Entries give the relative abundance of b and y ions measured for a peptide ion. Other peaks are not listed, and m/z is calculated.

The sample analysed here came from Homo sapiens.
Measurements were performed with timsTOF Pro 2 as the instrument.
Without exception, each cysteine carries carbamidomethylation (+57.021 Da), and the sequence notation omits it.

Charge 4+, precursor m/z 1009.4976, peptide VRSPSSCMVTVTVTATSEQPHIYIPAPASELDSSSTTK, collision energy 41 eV
453.202   43% = b8²⁺
502.736   44% = b9²⁺
553.260   51% = b10²⁺
610.304   61% = y6
611.794   100% = y12²⁺
653.318   80% = b12²⁺
695.838   33% = y14²⁺
1004.465   34% = b9
1054.490   74% = y10
1125.527   53% = y11
1204.581   14% = b11
1222.580   30% = y12
1230.100   100% = y23²⁺
1266.615   17% = b23²⁺
1305.629   64% = b12
1316.143   40% = y25²⁺
1365.677   14% = y26²⁺
1390.670   14% = y14
1416.201   36% = y27²⁺

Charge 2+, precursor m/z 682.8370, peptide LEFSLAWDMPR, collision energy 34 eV
477.234   23% = b4
518.239   21% = y4
661.356   46% = b6
704.318   100% = y5
775.356   46% = y6
975.472   60% = y8
1122.540   71% = y9

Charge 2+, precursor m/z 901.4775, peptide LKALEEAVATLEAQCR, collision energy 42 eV
242.186   66% = b2
426.307   39% = b4
534.245   36% = y4
555.350   16% = b5
663.288   25% = y5
684.393   29% = b6
755.430   69% = b7
776.372   62% = y6
854.498   26% = b8
877.420   48% = y7
925.535   69% = b9
948.457   74% = y8
1047.525   12% = y9
1118.562   30% = y10
1247.605   25% = y11
1339.747   100% = b13
1376.647   29% = y12
1489.732   12% = y13
1560.769   31% = y14

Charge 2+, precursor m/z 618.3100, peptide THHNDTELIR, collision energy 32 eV
239.114   38% = b2
288.203   20% = y2
376.173   36% = b3
401.287   24% = y3
490.216   46% = b4
530.330   7% = y4
605.243   36% = b5
631.377   100% = y5
706.290   33% = b6
746.404   26% = y6
860.447   46% = y7
997.506   31% = y8

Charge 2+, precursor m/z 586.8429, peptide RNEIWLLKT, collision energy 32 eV
361.245   37% = y3
400.194   24% = b3
513.278   11% = b4
699.357   100% = b5
812.441   72% = b6
925.525   35% = b7

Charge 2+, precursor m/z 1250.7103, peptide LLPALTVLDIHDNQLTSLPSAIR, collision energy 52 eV
288.203   62% = y2
446.272   100% = y4
543.325   84% = y5
609.397   100% = b6
656.409   15% = y6
708.465   49% = b7
821.549   15% = b8
844.489   82% = y8
936.576   18% = b9
957.573   51% = y9
1301.746   77% = b12
1314.701   55% = y12
1415.789   61% = b13
1451.760   27% = y13
1564.844   14% = y14
1679.871   28% = y15

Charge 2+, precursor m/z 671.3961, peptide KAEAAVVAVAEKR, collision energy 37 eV
303.214   6% = y2
329.182   45% = b3
400.219   15% = b4
432.257   36% = y3
471.256   31% = b5
503.294   38% = y4
570.325   42% = b6
602.362   80% = y5
669.393   51% = b7
673.399   88% = y6
740.430   25% = b8
772.468   100% = y7
871.536   48% = y8
910.536   14% = b10
942.573   31% = y9
1013.610   7% = y10
1142.653   35% = y11
1213.690   22% = y12

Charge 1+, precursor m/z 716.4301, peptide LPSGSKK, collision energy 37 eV
355.198   17% = b4
419.261   29% = y4
442.230   32% = b5
506.293   78% = y5
570.325   40% = b6
603.346   100% = y6

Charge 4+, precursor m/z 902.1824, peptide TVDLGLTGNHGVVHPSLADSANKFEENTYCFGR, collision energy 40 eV
316.150   100% = b3
486.256   72% = b5
588.243   67% = y9²⁺
599.340   38% = b6
702.303   19% = y5
871.452   43% = b9
1011.455   17% = y17²⁺
1065.532   19% = b11
1103.497   69% = y19²⁺
1142.588   81% = b23²⁺
1172.027   17% = y20²⁺
1175.479   26% = y9
1322.547   88% = y10
1400.728   88% = b14

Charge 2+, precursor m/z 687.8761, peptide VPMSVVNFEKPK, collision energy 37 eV
244.166   29% = y2
328.169   81% = b3
372.261   75% = y3
415.201   54% = b4
501.303   41% = y4
514.269   22% = b5
613.338   47% = b6
648.372   13% = y5
727.381   25% = b7
762.414   60% = y6
861.483   75% = y7
960.551   43% = y8
1047.583   100% = y9
1178.624   53% = y10

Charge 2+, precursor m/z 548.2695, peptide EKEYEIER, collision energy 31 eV
258.145   62% = b2
304.162   68% = y2
387.187   47% = b3
417.246   21% = y3
546.288   73% = y4
709.352   100% = y5
838.394   78% = y6

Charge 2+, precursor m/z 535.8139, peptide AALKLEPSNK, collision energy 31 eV
261.156   13% = y2
348.188   15% = y3
384.261   17% = b4
445.241   100% = y4
497.345   11% = b5
574.283   6% = y5
626.387   33% = b6
687.367   61% = y6
723.440   35% = b7
810.472   5% = b8
815.462   45% = y7
928.546   11% = y8
999.583   4% = y9